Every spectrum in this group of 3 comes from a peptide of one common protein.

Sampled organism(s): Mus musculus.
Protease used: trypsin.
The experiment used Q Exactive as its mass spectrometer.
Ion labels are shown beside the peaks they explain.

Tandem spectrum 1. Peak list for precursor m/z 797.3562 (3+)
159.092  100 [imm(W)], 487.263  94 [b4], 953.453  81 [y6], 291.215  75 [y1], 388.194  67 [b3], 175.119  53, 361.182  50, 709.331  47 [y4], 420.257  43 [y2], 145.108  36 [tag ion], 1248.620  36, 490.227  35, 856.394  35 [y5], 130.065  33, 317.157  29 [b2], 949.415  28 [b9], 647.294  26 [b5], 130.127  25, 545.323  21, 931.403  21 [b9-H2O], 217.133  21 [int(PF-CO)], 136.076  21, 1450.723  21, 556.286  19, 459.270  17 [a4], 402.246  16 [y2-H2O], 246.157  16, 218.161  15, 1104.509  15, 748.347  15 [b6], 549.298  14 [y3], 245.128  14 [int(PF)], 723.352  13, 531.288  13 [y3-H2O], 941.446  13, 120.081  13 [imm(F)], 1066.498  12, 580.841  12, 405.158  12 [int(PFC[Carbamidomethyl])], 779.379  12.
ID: [iTRAQ4plex]-GDAVC[Carbamidomethyl]TGSGWSSQPFC[Carbamidomethyl]EEK[iTRAQ4plex] [0.99]

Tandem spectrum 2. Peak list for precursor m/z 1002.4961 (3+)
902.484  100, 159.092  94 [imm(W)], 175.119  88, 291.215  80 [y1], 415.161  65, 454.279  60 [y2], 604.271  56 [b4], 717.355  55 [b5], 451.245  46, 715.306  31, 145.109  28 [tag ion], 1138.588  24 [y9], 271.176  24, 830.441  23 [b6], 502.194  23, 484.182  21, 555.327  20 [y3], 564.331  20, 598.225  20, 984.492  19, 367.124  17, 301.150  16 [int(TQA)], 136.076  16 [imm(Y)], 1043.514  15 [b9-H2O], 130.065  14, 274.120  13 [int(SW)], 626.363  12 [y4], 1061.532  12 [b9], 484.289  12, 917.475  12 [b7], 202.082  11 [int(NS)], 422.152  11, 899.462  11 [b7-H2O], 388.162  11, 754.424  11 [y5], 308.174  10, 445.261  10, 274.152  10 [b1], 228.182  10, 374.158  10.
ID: [iTRAQ4plex]-ENSEILSGSWSEQLYPEGTQATYK[iTRAQ4plex] [0.99]

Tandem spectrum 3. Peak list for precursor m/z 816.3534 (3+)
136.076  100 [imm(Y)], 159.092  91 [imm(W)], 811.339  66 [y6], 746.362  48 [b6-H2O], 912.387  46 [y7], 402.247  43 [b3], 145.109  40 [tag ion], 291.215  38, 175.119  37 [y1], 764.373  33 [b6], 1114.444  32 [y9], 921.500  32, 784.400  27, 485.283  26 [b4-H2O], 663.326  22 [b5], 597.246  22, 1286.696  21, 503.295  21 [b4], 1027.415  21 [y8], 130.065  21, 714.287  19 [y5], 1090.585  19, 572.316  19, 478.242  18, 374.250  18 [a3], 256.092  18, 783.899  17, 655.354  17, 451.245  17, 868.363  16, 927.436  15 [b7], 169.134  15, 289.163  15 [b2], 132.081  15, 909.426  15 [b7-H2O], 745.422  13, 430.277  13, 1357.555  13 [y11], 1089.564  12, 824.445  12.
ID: [iTRAQ4plex]-GSITC[Carbamidomethyl]TYYGWSDTPSC[Carbamidomethyl]YER [0.99]

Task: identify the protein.
Complement factor H (Cfh, P06909).

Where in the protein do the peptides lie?
ENSEILSGSWSEQLYPEGTQATYK (28-51), GDAVCTGSGWSSQPFCEEK (247-265), GSITCTYYGWSDTPSCYER (549-567).

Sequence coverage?
Residues covered: 62; residues in the protein: 1234; coverage: 5%.